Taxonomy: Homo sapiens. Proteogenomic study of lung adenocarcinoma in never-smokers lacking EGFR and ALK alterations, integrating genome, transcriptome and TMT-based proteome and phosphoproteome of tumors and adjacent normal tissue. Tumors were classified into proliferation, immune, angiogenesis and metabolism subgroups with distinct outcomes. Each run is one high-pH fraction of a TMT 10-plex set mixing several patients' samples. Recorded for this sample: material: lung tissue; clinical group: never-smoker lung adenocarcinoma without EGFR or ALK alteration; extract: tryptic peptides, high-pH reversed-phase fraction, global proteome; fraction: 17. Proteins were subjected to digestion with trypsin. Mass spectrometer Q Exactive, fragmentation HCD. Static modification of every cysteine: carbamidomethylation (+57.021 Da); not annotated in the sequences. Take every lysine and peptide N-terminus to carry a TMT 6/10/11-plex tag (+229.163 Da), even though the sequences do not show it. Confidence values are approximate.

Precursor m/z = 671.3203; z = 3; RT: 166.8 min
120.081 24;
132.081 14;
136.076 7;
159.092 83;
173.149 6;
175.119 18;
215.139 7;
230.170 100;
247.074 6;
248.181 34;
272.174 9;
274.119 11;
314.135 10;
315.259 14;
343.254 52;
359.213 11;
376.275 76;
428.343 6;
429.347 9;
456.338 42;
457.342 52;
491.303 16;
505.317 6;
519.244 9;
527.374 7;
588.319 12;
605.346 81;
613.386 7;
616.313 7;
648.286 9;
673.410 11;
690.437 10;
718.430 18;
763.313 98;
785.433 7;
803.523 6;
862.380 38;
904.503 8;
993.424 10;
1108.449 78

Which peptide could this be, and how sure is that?
ECEDVMDWINDK, high

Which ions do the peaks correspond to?
cleaved tag	230.170
b(4)	763.313
imm W	159.092
y(3)	605.346
b(7)	1108.449
y(1)	376.275
b(5)	862.380
y(4)	718.430
y(2)	491.303
y(3)-NH3	588.319
b(1)	359.213
b(6)	993.424
b(2)	519.244
b(3)	648.286
y(5)	904.503
MD internal	247.074

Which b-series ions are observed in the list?
b1, b2, b3, b4, b5, b6 and b7.